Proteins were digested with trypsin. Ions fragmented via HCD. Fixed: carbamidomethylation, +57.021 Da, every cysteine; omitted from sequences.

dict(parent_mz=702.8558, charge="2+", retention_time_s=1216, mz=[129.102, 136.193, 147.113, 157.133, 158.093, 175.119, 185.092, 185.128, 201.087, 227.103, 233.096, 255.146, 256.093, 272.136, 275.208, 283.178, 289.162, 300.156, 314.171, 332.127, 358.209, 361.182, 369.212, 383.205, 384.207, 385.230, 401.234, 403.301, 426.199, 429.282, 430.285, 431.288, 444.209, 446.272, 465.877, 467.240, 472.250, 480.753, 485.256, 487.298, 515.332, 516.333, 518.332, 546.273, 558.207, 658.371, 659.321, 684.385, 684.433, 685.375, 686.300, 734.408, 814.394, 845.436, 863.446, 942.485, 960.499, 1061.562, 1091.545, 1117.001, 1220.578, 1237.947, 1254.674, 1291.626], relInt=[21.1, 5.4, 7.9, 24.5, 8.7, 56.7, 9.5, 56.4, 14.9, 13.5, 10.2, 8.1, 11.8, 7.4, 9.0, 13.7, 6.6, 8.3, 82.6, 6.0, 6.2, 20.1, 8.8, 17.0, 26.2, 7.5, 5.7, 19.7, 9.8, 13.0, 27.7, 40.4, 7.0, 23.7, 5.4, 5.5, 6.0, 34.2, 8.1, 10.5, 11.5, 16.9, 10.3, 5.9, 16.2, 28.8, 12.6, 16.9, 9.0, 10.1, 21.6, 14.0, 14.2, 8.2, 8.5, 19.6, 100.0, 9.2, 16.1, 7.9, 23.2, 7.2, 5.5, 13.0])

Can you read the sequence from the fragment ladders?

In neutral form, the 2+ precursor at m/z 702.8558 has a mass of 1403.697 Da.

y series from the C-terminal end, starting value H2O + H+ (19.018):
y1 147.113: +128.095 = K
y2 275.208: +128.095 = K
y3 403.301: +128.093 = K
y4 518.332: +115.031 = D
y6 734.408: +216.076 = a gap, perhaps D + T, or E + S
y7 863.446: +129.038 = E
y8 960.499: +97.053 = P
y9 1091.545: +131.046 = M
y10 1220.578: +129.033 = E
y11 1291.626: +71.048 = A
Between the last y ion and the whole peptide (MH+): 113.08 = L/I

b series | from N-terminus | start H+ (1.007):
b2 185.128: +184.121 = a gap, perhaps A + L/I
b3 314.171: +129.043 = E

Sequence with mass gaps: LAEMPE{216.076}DKKK. L is written for L/I.

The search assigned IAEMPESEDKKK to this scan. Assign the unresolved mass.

SE weighs 216.075, for the gap of 216.076.
Whole peptide: calculated 1403.697 Da, measured 1403.697.

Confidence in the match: secure, 99%
Fragment matches: 129.102 is y1-H2O | 147.113 is y1 | 157.133 is a2 | 185.128 is b2 | 201.087 is AE internal | 227.103 is PE internal | 275.208 is y2 | 314.171 is b3 | 332.127 is AEM internal | 403.301 is y3 | 480.753 is y8++ | 518.332 is y4 | 546.273 is y9++ | 558.207 is PESED internal | 686.300 is PESEDK internal | 734.408 is y6 | 845.436 is y7-H2O | 863.446 is y7 | 942.485 is y8-H2O | 960.499 is y8 | 1091.545 is y9 | 1220.578 is y10 | 1291.626 is y11